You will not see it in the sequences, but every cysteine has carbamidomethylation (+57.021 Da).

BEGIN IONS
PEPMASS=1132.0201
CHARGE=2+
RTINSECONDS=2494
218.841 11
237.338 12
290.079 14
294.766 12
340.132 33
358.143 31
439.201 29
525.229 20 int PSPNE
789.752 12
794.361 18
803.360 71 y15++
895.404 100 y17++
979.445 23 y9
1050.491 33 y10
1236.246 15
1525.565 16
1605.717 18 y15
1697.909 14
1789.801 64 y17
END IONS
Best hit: CITVPSPNESQANATTDCVAK (good, 90%)
PTMs: only the fixed ones; Chemical formula: C91H151N27O36S2; Error: +0.0 ppm; Bonds covered: 4 of 20; Protein: Uncharacterized protein (CTHT_0053570, G0SDZ7); Protein positions: 54-74

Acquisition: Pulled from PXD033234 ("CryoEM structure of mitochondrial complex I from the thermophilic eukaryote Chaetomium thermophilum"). The sample was obtained from Thermochaetoides thermophila. Experimental condition: material: purified mitochondrial complex I. Enzymatic digestion was performed using trypsin. The instrument in this experiment was Orbitrap Fusion Lumos; ions were fragmented by HCD.